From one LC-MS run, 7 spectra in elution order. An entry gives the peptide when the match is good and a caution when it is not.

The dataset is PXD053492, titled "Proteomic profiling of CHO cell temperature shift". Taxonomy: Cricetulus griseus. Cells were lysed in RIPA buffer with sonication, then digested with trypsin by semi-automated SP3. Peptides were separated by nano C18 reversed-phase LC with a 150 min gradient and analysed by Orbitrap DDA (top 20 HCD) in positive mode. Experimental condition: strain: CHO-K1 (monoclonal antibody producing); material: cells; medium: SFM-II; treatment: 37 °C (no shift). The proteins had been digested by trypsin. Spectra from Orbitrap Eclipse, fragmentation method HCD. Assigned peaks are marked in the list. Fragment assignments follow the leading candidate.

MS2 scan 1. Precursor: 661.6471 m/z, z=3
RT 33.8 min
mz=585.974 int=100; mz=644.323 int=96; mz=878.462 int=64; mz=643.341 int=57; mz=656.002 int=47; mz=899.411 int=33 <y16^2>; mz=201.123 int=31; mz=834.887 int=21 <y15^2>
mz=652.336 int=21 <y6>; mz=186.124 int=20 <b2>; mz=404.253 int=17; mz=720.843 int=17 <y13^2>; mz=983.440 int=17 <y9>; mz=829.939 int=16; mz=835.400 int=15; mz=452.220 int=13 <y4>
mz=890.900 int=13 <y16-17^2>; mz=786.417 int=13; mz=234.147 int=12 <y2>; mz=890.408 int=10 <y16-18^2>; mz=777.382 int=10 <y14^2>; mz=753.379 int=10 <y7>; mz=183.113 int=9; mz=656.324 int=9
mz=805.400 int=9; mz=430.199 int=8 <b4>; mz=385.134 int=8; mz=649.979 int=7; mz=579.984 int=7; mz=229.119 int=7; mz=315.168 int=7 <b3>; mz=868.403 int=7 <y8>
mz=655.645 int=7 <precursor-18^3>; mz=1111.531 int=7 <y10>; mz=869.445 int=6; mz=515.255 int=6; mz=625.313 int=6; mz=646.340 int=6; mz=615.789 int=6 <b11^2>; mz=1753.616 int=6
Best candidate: GKEDISQNKDDTSLSMSK [confident, 99%]
PTMs: none | Backbone bonds with an ion: 11 of 17 | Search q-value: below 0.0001 | Measured neutral mass: 1981.919 Da

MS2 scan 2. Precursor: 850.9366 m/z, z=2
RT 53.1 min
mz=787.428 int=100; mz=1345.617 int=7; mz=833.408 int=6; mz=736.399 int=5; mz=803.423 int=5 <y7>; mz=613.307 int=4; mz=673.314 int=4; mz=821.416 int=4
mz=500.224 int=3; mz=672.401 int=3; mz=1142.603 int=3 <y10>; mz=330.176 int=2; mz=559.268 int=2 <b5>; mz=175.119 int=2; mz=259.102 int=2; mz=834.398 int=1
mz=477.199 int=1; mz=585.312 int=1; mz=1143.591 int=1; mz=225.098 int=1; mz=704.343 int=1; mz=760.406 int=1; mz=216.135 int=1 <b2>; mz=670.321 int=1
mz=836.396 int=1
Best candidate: SKVEDPEINSIQDVK [tentative, 60%]
Measured neutral mass: 1699.859 Da

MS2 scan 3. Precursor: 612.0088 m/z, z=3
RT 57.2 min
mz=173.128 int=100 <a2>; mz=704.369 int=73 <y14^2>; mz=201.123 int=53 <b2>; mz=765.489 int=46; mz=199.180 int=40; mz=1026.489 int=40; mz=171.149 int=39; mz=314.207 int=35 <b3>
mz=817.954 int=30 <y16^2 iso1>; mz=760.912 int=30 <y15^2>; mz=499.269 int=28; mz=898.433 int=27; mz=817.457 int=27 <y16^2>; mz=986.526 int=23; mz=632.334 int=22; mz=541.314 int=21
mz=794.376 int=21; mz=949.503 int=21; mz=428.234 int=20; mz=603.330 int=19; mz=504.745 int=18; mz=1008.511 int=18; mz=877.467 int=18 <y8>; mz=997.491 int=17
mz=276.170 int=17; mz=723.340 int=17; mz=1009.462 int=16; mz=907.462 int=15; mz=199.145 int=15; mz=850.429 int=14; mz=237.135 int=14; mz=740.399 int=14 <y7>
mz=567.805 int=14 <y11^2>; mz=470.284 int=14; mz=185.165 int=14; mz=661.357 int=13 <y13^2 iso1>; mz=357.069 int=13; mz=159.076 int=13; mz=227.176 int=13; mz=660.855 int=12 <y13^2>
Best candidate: SILISSVASVHHANGLTK [fairly confident, 90%]
PTMs: none | Backbone bonds with an ion: 7 of 17 | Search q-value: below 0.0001 | Measured neutral mass: 1833.005 Da

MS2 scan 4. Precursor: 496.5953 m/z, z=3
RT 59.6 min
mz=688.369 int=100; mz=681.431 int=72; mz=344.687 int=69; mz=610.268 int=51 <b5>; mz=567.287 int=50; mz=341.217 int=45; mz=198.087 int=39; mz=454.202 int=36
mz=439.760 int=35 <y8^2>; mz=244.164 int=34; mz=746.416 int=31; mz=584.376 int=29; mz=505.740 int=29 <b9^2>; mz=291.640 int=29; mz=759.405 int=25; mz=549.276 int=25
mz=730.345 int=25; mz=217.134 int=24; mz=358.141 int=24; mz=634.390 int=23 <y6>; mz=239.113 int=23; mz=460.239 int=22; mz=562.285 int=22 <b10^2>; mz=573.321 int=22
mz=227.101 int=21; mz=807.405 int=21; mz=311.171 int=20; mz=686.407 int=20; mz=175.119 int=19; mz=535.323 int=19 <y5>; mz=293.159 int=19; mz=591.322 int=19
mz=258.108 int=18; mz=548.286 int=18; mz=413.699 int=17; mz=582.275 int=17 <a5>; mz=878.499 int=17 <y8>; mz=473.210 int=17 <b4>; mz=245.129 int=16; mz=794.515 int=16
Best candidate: RDNSHPFVGLAFK [confident, 99%]
PTMs: none | Backbone bonds with an ion: 6 of 12 | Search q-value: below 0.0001 | Organism: Cricetulus griseus | Measured neutral mass: 1486.764 Da

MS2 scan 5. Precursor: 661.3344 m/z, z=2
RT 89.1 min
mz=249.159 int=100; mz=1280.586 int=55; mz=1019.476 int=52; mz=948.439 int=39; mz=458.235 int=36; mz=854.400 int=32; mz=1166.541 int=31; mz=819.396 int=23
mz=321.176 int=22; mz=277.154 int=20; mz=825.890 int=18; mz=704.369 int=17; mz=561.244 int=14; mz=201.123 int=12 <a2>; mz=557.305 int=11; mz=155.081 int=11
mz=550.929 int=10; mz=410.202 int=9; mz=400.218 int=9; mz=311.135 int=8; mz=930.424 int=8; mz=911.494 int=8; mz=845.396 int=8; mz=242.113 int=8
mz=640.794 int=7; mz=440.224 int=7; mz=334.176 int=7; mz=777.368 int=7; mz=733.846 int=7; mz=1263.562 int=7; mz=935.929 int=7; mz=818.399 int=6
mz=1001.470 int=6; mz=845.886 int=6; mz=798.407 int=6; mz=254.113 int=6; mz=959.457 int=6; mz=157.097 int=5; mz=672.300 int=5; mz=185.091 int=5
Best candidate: DLSAEELAAFQK [tentative, 60%]
Measured neutral mass: 1320.654 Da
Probably co-isolated: LYGPSSVNFAEDFVHSSK (3+), giving 277.154 b2 | 321.176 y3 | 334.176 b3 | 458.235 y4 | 557.305 y5 | 704.369 y6 | 818.399 b8 | 819.396 y7 | 948.439 y8 | 1019.476 y9 | 1166.541 y10 | 1280.586 b12

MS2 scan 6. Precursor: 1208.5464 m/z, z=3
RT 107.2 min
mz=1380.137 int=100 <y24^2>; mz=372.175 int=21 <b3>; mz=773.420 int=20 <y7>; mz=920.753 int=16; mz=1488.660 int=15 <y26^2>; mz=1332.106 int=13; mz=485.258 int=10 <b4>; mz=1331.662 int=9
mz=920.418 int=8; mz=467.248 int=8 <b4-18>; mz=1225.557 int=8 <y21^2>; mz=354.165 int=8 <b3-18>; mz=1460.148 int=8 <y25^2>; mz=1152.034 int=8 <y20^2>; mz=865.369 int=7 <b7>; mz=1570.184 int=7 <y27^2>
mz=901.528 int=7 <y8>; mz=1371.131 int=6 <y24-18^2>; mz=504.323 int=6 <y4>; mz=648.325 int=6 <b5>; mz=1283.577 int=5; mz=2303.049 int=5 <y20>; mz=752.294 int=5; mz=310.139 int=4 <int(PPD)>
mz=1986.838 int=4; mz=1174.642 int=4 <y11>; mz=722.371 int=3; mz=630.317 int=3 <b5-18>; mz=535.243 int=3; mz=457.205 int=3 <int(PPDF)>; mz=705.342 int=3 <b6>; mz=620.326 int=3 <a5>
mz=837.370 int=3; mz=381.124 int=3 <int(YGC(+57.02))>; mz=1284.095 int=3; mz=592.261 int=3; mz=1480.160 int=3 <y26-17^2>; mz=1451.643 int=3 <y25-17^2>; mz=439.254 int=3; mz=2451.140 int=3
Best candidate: EIELYGC(+57.02)PPDFPEEEEEEEQSSVKPGDLIMK [fairly confident, 90%]
PTMs: carbamidomethylation on C7 | Backbone bonds with an ion: 11 of 30 | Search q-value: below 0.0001 | Measured neutral mass: 3622.617 Da

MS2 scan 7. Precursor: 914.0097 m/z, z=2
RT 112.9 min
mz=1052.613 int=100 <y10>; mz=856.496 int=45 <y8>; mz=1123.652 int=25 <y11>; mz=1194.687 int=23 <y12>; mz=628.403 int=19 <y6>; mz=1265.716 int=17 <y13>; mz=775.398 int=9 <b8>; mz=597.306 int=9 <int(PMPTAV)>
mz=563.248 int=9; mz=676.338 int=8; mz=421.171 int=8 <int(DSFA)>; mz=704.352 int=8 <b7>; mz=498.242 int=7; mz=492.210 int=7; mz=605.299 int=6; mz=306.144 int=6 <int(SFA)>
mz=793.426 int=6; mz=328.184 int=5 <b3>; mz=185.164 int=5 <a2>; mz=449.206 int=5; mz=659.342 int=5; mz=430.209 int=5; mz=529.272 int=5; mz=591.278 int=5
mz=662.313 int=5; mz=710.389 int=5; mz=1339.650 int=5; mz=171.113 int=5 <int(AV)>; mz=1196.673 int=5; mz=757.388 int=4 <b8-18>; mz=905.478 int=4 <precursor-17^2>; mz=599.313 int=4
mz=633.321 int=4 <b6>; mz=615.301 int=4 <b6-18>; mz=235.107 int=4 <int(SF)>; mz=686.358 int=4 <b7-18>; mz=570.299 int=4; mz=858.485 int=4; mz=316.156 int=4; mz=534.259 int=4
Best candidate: VLDSFAAAPVPMPTAVLK [fairly confident, 90%]
PTMs: none | Backbone bonds with an ion: 7 of 17 | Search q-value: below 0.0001 | Measured neutral mass: 1826.005 Da